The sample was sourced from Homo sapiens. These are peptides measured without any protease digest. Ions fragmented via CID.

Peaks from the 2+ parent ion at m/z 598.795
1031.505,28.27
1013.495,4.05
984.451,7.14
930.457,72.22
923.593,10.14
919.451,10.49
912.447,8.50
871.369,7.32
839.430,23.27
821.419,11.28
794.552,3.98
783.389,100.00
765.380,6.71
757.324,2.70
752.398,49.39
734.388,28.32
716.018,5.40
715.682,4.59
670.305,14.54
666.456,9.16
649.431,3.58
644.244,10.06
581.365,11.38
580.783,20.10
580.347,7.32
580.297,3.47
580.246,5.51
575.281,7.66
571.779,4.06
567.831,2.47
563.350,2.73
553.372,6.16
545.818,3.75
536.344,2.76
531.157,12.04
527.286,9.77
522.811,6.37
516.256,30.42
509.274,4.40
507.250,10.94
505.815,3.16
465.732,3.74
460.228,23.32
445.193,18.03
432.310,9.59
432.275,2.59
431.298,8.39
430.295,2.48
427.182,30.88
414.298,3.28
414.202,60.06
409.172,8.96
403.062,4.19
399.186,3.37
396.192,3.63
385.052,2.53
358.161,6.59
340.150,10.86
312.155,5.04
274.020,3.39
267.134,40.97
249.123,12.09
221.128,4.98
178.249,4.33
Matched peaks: 267.134 -> y2 +TF; 414.202 -> y3 +F; 527.286 -> y4 +L; 752.398 -> y6 +PQ; 839.430 -> y7 +S; 358.161 -> b3 +EEV; 445.193 -> b4 +S; 670.305 -> b6 +PQ; 783.389 -> b7 +L; 930.457 -> b8 +F; 1031.505 -> b9 +T; 249.123 -> y2-18; 396.192 -> y3-18; 509.274 -> y4-18; 734.388 -> y6-18; 821.419 -> y7-18; 340.150 -> b3-18; 427.182 -> b4-18; 765.380 -> b7-18; 912.447 -> b8-18; 1013.495 -> b9-18
Possible identities: {"EEVSPQLFTF": "99%"}
Elemental formula: C56H81N11O18
Cleavages seen: 6 of 9
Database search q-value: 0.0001
From protein: Kinesin-like protein KIF2A (KIF2A, O00139)